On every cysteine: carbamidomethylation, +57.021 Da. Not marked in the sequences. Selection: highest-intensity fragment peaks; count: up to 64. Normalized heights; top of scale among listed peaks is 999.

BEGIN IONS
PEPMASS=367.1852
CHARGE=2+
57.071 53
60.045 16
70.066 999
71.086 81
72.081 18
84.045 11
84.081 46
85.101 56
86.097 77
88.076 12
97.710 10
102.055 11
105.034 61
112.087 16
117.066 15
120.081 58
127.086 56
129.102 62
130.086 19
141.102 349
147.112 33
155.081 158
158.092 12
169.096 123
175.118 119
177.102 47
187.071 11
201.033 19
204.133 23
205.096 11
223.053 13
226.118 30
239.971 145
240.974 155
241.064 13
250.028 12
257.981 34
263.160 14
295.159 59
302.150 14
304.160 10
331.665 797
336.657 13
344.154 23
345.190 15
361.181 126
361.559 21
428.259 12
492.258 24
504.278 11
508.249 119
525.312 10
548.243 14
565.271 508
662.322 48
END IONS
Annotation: 175.118 [y_1]; 304.160 [y_2]; 361.181 [y_3]; 508.249 [y_4]; 565.271 [y_5]; 662.322 [y_6]; 331.665 [y_6(2+)]; 169.096 [b_2]; 226.118 [b_3]; 158.092 [y_1-NH3]; 344.154 [y_3-NH3]; 548.243 [y_5-NH3]; 141.102 [a_2]; 127.086 [int(PG-CO)]; 155.081 [int(PG)]; 177.102 [int(GF-CO)]; 187.071 [int(GE)]; 205.096 [int(GF)]; 302.150 [int(PGF)]; 70.066 [Imm-P]; 84.045 [Imm-E-H2O]; 102.055 [Imm-E]; 112.087 [Imm-R-NH3]; 120.081 [Imm-F]
First choice: APGFGER
Posterior probability: 0.99
PTMs: none
Chemical formula: C32H48N10O10
Monoisotopic mass: 732.3555 Da
Error: +0.5 ppm
Share of listed intensity explained: 76%
Cleavages seen: 6 of 6
Measured neutral mass: 732.356 Da
Order not shown by the fragments: none

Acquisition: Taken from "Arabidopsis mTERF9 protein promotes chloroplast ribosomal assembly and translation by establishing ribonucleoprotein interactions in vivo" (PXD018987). The sample was sourced from Arabidopsis thaliana. The proteins had been digested by trypsin. Data were collected on Q Exactive.